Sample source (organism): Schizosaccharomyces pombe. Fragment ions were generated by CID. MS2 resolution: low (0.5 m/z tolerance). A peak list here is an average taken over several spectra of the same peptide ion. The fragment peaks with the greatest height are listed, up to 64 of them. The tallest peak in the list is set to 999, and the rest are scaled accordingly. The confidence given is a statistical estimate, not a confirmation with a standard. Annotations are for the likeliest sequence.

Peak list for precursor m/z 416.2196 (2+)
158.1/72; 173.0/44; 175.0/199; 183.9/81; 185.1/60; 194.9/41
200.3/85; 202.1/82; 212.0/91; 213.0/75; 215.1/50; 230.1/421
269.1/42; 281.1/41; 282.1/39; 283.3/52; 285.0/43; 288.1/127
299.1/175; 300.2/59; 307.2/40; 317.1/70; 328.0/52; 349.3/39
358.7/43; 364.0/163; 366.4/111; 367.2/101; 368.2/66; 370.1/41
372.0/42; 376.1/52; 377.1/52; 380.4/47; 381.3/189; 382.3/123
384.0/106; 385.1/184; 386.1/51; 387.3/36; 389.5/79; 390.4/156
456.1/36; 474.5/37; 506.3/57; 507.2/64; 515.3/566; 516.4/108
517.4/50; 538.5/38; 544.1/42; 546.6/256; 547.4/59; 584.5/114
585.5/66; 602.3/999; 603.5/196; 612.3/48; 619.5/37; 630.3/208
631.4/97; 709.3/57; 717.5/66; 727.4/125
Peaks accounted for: 175.0 (y1 +R) | 288.1 (y2 +L) | 515.3 (y4 +LN) | 602.3 (y5 +S) | 230.1 (b2 +ND) | 317.1 (b3 +S) | 544.1 (b5 +LN) | 158.1 (y1-NH3) | 385.1 (y3-NH3) | 212.0 (b2-H2O) | 299.1 (b3-H2O) | 202.1 (a2) | 386.1 (y3-NH3+i) | 516.4 (y4+i)
Match: NDSLNLR (confidence 98%)
PTMs: none | Formula: C33H58N12O13 | Cleavages seen: 4 of 6 | Residues the ladder does not order: N1-D2, L4-N5